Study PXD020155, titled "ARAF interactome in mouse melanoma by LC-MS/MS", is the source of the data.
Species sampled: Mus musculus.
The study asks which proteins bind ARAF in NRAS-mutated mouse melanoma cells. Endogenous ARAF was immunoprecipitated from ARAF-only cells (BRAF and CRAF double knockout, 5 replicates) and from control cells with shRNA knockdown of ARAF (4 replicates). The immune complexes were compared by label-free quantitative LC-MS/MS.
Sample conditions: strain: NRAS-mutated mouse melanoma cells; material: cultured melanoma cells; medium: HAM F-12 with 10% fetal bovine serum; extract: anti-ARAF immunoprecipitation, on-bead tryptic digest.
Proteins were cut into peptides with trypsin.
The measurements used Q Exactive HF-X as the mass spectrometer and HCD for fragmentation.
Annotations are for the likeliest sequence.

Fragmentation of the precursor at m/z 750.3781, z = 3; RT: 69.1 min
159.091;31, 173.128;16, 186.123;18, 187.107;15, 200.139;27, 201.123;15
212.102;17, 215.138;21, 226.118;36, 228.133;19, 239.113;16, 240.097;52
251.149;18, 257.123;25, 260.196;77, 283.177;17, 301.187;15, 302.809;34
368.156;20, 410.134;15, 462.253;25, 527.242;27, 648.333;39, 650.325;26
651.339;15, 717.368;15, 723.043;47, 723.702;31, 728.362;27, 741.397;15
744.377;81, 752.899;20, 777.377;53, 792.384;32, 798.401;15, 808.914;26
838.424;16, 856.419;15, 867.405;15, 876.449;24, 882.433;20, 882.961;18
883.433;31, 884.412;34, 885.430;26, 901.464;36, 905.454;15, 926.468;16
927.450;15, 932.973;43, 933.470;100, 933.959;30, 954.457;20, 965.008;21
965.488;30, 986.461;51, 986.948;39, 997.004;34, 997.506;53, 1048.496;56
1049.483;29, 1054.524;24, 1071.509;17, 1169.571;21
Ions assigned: 159.09 is immonium W, 173.13 is internal SI-CO, 187.11 is internal VS, 201.12 is internal SI, 239.11 is b2-H2O, 240.10 is b2-NH3, 257.12 is b2, 260.20 is y2, 368.16 is b3-NH3, 462.25 is y4, 648.33 is y5, 650.33 is b11-NH3^2, 728.36 is b13-NH3^2, 744.38 is prec-H2O^3, 777.38 is y6, 792.38 is b14-H2O^2, 876.45 is y7, 885.43 is b7-NH3, 932.97 is y16^2, 933.47 is y8, 965.01 is y17-CH4SO^2, 986.46 is b17-H2O^2, 986.95 is b17-NH3^2, 997.00 is y17^2, 997.51 is y17^2 isotope, 1048.50 is y9, 1071.51 is b9-NH3
Top candidate: QQQTM(ox)LRVSIDGVEWSDIK
Reliability: almost certain
Other candidates: n/a
Formula: C96H157N27O33S | Monoisotopic mass: 2248.1158 Da | Bonds covered: 9 of 18 | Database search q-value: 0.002 | From protein: Phosphofurin acidic cluster sorting protein 1 (Pacs1, Q8K212) | Location: 917-935 | Observed mass: 2248.112 Da